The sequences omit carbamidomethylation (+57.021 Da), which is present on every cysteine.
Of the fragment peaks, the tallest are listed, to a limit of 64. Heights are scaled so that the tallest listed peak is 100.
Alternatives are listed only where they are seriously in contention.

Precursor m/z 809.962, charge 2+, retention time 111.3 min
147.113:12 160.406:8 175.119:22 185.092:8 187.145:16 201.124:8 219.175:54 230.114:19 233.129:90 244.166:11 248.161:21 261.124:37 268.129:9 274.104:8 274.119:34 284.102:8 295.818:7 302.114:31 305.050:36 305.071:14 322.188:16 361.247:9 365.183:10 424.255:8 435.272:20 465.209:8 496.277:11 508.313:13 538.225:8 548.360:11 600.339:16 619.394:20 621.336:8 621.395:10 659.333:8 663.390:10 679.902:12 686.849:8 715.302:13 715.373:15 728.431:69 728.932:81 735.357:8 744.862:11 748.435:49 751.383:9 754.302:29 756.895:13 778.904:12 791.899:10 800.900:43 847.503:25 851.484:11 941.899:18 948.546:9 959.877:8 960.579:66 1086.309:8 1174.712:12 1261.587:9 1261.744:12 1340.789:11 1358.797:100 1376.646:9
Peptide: YPPSTLPLEIFITK (confidence 0.99)
Chemical formula: C79H123N15O21
Calculated mass: 1617.9018 Da
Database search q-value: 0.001
Protein's organism: Mus musculus
Residues the ladder does not order: T5-L6, P7-E9
Fragment ions:
147.113 12 y1
160.406 8 n/a
175.119 22 n/a
185.092 8 n/a
187.145 16 n/a
201.124 8 n/a
219.175 54 n/a
230.114 19 n/a
233.129 90 a2
244.166 11 n/a
248.161 21 y2
261.124 37 b2
268.129 9 n/a
274.104 8 n/a
274.119 34 n/a
284.102 8 n/a
295.818 7 n/a
302.114 31 n/a
305.050 36 n/a
305.071 14 n/a
322.188 16 n/a
361.247 9 y3
365.183 10 n/a
424.255 8 n/a
435.272 20 n/a
465.209 8 n/a
496.277 11 int PPSTL
508.313 13 y4
538.225 8 n/a
548.360 11 n/a
600.339 16 int PLEIF
619.394 20 n/a
621.336 8 n/a
621.395 10 y5
659.333 8 n/a
663.390 10 n/a
679.902 12 y12++
686.849 8 n/a
715.302 13 n/a
715.373 15 n/a
728.431 69 y13++
728.932 81 y13++ 13C
735.357 8 n/a
744.862 11 n/a
748.435 49 n/a
751.383 9 n/a
754.302 29 n/a
756.895 13 n/a
778.904 12 n/a
791.899 10 n/a
800.900 43 n/a
847.503 25 n/a
851.484 11 n/a
941.899 18 n/a
948.546 9 n/a
959.877 8 n/a
960.579 66 y8
1086.309 8 n/a
1174.712 12 y10
1261.587 9 n/a
1261.744 12 y11
1340.789 11 y12-H2O
1358.797 100 y12
1376.646 9 n/a

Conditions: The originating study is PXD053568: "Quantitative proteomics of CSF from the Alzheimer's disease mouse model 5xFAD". Sampled organism(s): Mus musculus. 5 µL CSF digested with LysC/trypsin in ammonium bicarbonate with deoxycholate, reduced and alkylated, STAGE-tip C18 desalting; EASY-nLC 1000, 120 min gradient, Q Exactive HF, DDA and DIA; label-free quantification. Conditions of this sample: material: cerebrospinal fluid. Protease used: trypsin. Fragmentation was carried out by HCD, with Q Exactive HF as the instrument.